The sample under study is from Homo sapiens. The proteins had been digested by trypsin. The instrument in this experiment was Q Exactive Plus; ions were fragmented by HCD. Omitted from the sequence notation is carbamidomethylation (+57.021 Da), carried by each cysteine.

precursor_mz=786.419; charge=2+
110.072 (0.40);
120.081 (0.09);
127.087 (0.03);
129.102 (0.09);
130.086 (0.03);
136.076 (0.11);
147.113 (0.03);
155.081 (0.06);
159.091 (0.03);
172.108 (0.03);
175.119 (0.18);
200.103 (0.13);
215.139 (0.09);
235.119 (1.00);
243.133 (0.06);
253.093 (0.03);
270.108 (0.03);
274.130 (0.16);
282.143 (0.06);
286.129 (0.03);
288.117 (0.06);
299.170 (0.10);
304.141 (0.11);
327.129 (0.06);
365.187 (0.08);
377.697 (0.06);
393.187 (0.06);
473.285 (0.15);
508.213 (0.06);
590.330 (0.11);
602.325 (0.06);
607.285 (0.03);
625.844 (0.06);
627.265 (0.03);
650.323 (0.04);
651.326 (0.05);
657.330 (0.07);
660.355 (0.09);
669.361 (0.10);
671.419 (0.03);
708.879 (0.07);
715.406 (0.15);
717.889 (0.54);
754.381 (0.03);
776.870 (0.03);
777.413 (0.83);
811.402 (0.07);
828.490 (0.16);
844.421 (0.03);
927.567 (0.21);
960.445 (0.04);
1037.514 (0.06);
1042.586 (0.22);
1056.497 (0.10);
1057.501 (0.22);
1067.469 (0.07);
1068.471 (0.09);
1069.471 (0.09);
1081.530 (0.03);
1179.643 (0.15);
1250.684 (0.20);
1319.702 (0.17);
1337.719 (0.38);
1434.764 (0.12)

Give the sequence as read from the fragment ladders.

The precursor appears at m/z 786.419 with charge 2+; its neutral mass is 1570.823 Da.

Reading the y ions from the C-terminus, with water plus a proton (19.018) as the start:
y1 175.119: +156.101 = R
y ion 473.285: +298.166 = residues left unassigned
y ion 602.325: +129.040 = E
y ion 715.406: +113.081 = L/I
y ion 828.490: +113.084 = L/I
y ion 927.567: +99.077 = V
y ion 1042.586: +115.019 = D
y ion 1179.643: +137.057 = H
y ion 1250.684: +71.041 = A
y ion 1337.719: +87.035 = S
y ion 1434.764: +97.045 = P
From the final y ion to the whole peptide (MH+): 137.07 = H

The b ladder begins at 1.007 (a proton) and is read from the N-terminus:
b2 235.119: +234.112 = a gap that could be A + Y, or F + S, or H + P
b4 393.187: +158.068 = a gap that could be A + S, or G + T

The steps fix HPSAHDVLLE[298.166]R, where a mass stands for residues that they leave open. L = Leu or Ile.

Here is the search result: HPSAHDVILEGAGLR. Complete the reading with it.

GAGL accounts for the 298.166 gap (calc. 298.164).
Its calculated mass is 1570.822 Da, and the precursor gives 1570.823.

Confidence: confident, 99%
Ion assignments:
imm. H 110.072
y(1) 175.119
internal LE-CO 215.139
b(2) 235.119
internal LE 243.133
internal HD 253.093
internal GAGL 299.170
b(3)-H2O 304.141
b(4) 393.187
y(5) 473.285
internal PSAHD 508.213
y(11)^2 590.330
y(6) 602.325
internal PSAHDV 607.285
y(12)^2 625.844
b(6)-H2O 627.265
y(13)-H2O^2 660.355
y(13)^2 669.361
y(14)-H2O^2 708.879
y(7) 715.406
y(14)^2 717.889
precursor-H2O^2 777.413
y(8) 828.490
y(9) 927.567
y(10) 1042.586
b(10)-H2O 1081.530
y(11) 1179.643
y(12) 1250.684
y(13)-H2O 1319.702
y(13) 1337.719
y(14) 1434.764